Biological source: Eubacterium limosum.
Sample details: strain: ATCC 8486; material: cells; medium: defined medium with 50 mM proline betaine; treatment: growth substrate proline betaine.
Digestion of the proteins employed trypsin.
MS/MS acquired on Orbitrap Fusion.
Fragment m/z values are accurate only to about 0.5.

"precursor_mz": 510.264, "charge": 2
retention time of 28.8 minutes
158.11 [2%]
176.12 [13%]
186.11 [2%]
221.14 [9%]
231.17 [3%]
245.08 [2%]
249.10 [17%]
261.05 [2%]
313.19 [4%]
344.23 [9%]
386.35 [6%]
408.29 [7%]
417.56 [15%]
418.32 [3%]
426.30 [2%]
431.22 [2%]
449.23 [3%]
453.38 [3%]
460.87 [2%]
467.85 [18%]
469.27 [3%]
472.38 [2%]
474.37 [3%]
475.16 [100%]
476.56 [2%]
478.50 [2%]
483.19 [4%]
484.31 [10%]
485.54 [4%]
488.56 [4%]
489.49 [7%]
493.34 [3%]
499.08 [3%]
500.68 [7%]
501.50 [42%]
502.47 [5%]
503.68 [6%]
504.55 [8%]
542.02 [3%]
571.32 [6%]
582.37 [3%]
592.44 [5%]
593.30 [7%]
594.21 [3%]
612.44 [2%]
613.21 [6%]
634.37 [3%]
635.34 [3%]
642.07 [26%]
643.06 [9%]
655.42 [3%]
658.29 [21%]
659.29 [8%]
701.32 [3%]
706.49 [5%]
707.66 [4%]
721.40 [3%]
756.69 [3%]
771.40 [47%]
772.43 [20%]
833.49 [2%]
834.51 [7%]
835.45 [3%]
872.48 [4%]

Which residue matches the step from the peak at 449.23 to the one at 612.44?
That is a gap of 163.21, so it matches tyrosine (Y) (residue mass 163.06).

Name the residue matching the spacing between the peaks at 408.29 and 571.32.
Taking the difference yields 163.03, in agreement with tyrosine (Y), residue mass 163.06.

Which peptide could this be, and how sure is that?
FTISYFNK
Certainty: very high, 99%
Runners-up: none in contention

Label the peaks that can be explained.
a2 221.14
b2-H2O 231.17
b2 249.10
y2 261.05
b3-H2O 344.23
y3 408.29
b4-H2O 431.22
b4 449.23
parent-H2O²⁺ 501.50
y4 571.32
b5 612.44
y5 658.29
y5 M+1 659.29
y6 771.40
y6 M+1 772.43
y7 872.48

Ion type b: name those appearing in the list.
b2, b4 and b5.